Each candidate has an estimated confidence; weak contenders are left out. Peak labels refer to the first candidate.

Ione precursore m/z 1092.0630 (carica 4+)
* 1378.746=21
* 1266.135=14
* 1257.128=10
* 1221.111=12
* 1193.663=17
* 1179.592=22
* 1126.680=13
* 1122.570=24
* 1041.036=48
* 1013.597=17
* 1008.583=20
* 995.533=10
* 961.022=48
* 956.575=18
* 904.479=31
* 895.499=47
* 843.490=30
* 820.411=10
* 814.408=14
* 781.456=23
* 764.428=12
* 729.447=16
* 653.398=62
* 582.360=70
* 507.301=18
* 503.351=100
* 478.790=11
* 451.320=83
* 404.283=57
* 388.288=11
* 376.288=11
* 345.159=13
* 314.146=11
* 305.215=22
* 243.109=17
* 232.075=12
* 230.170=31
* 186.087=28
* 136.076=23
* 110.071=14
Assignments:
110.07: immonium H
136.08: immonium Y
186.09: GQ internal
232.08: AC(cam) internal
243.11: NQ internal
305.22: tag ion
314.15: QGQ internal
345.16: C(cam)AL internal
376.29: a1
404.28: b1
451.32: y1
503.35: b2
582.36: y2
653.40: y3
729.45: b4
764.43: y4-NH3
781.46: y4
843.49: b5
895.50: y5
904.48: b14++
956.58: b6
961.02: b15++
995.53: y16-H2O++
1008.58: y6
1013.60: b7
1041.04: b16++
1122.57: b17++
1126.68: b8
1179.59: b18++
1193.66: y8
1221.11: b19-H2O++
1257.13: b20-NH3++
1378.75: y10
Assignment: (tmtpro)-VVPENLGLQEGTHELC(cam)YNTAC(cam)ALIGQGQLNQAMK(tmtpro)
Est. probability: 99%
Chemical formula: C175[13C]14H308N48[15N]4O59S3
Precursor mass error: +0.4 ppm
Explained intensity: 90%
Source protein: Signal recognition particle subunit SRP72 (SRP72, O76094)
Residues: 164-197
Protein's organism: Homo sapiens
Observed mass: 4364.223 Da

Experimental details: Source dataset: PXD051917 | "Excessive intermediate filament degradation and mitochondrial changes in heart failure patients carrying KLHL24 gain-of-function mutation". The analysed material came from Homo sapiens. For digestion, trypsin was used. Instrument used: Orbitrap Exploris 480. Fragmentation used: HCD.